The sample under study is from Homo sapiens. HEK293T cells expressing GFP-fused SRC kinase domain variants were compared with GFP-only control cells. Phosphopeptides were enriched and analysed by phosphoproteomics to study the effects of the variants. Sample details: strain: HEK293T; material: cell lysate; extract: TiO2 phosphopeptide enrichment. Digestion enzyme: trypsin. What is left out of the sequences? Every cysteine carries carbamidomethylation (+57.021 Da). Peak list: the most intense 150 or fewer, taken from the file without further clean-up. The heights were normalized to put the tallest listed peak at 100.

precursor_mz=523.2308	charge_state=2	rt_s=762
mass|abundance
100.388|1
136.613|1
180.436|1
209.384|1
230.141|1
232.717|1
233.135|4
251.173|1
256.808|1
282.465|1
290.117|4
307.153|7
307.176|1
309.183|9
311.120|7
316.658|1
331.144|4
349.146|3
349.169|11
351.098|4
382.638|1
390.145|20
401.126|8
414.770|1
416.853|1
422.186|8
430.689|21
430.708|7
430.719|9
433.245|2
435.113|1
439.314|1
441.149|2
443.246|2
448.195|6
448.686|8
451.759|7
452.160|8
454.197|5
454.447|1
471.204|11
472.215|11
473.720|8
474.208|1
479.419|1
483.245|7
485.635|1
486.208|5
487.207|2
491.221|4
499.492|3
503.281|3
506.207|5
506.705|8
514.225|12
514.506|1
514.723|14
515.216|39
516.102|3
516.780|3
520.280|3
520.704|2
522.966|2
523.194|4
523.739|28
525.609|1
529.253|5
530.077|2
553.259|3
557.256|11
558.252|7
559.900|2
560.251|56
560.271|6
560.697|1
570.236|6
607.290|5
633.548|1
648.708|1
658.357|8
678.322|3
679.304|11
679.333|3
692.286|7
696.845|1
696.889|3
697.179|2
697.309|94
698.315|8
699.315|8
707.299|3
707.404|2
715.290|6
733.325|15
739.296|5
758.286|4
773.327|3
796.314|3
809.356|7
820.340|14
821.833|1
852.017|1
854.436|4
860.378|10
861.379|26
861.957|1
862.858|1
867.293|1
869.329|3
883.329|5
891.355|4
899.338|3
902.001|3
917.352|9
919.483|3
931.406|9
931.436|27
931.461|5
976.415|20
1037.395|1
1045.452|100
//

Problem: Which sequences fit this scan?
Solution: NAYHAVY[Phospho]K
P(correct): 99%

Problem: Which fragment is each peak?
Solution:
mz,ion
390.145,y2
560.251,y4
697.309,y5
860.378,y6
430.689,y6 2+
931.406,y7
349.146,b3
486.208,b4
557.256,b5
899.338,b7
471.204,y3-H2O
331.144,b3-H2O
529.253,a5
514.225,p-H2O 2+
514.723,p-NH3 2+
1045.452,p
487.207,b4 13C
698.315,y5 13C

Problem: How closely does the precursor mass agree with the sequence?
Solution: Calculation gives m/z 523.2288, hence an error of +3.9 ppm.

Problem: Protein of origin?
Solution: Nck-associated protein 1 (NCKAP1, Q9Y2A7), residues 1114 to 1121.

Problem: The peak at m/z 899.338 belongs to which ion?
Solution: Peak at m/z 899.338, assigned b7: the first 7 residues (NAYHAVY), charge 1+.

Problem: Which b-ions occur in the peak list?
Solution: b3, b4, b5 and b7.